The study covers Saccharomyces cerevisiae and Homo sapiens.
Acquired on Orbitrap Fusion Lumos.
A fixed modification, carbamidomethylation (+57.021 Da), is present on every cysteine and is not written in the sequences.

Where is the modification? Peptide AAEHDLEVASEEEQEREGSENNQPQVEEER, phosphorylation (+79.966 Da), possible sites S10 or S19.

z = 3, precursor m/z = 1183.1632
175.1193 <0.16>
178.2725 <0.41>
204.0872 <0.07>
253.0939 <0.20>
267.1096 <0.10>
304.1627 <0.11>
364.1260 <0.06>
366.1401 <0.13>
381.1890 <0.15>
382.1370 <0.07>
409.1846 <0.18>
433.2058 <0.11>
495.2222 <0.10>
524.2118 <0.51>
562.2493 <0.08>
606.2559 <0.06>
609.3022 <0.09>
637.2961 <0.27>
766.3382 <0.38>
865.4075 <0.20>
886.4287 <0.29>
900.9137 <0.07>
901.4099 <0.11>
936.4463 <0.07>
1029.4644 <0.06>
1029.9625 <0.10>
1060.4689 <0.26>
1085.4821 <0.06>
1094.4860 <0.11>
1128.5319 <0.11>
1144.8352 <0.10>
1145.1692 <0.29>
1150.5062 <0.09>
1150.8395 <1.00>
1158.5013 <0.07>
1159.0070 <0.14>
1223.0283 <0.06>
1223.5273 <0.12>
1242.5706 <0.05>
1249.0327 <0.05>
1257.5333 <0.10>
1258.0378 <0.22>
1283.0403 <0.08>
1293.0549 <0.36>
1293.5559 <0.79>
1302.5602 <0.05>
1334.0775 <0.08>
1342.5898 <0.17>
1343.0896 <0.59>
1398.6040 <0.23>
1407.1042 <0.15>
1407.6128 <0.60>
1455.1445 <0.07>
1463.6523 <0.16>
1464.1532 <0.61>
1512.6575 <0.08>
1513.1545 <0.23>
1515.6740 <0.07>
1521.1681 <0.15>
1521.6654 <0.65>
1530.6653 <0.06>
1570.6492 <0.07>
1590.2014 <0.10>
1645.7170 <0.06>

Modification site S10, peptide AAEHDLEVAS(+79.97)EEEQEREGSENNQPQVEEER. Checked against y15++ at 900.9137, y19++ at 1158.5013 and y13+ at 1515.6740: S10 fits, no fit for S19.

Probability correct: 99%
Fragment matches:
* 1293.5559 = y22-H3PO4++ M+1
* 524.2118 = b5+
* 766.3382 = b7+
* 1293.0549 = y22-H3PO4++
* 886.4287 = y7+
* 637.2961 = b6+
* 1513.1545 = y25++ M+1
* 1258.0378 = y21-H3PO4++ M+1
* 865.4075 = b8+
* 409.1846 = b4+
* 1342.5898 = y23-H3PO4++
* 1463.6523 = y25-H3PO4++
* 175.1193 = y1+
* 1407.1042 = y24-H3PO4++
* 381.1890 = a4+
* 1521.1681 = y26-H3PO4++
* 1159.0070 = y19++ M+1
* 1223.5273 = y20++ M+1
* 433.2058 = y3+
* 304.1627 = y2+
* 901.4099 = y15++ M+1
* 1128.5319 = y9+
* 1029.9625 = y17++ M+1
* 495.2222 = int EHDL
* 1257.5333 = y21-H3PO4++
* 609.3022 = a6+
* 1150.5062 = precursor-H3PO4+++
* 1512.6575 = y25++
* 562.2493 = y4+
* 382.1370 = int EHD
* 900.9137 = y15++
* 936.4463 = b9+
* 1515.6740 = y13+
* 1158.5013 = y19++
* 1223.0283 = y20++
* 1029.4644 = y17++
* 364.1260 = int EHD-H2O
* 1242.5706 = y10+